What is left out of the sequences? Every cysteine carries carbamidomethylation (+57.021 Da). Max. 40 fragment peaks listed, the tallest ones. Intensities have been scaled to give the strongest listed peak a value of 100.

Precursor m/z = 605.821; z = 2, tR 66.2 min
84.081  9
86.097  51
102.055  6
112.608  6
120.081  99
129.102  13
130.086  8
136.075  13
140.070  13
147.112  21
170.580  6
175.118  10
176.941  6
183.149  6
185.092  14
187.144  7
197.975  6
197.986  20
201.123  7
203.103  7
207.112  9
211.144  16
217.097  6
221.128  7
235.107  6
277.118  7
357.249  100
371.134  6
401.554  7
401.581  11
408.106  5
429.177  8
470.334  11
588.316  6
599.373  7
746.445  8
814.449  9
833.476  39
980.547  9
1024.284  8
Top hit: ETFSFEIPLK (very strong)
Modifications: none
Matched intensity: 71%
Bond coverage: 7 of 9
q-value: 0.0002
Protein: omega-amidase (A0A5K4F420)
Residues: 138-147
Species: Schistosoma mansoni
Measured neutral mass: 1209.627 Da
Residues whose order the peaks leave open: E1-T2, P8-L9
Fragment assignments:
84.08,immonium K-NH3
86.10,immonium L/I
102.06,a1
120.08,immonium F
129.10,y1-H2O
130.09,y1-NH3
147.11,y1
183.15,IP-CO internal
203.10,a2
207.11,FS-CO internal
211.14,IP internal
217.10,FS-H2O internal
235.11,FS internal
277.12,FE internal
357.25,y3
470.33,y4
599.37,y5
746.45,y6
833.48,y7
980.55,y8

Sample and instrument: The sample material stems from Schistosoma mansoni. Recorded for this sample: material: esophageal fragment of adult worm; time: adult, 45 days after mouse infection. The protein sample was treated with trypsin for digestion. The mass spectrometer used for acquisition was Q Exactive HF.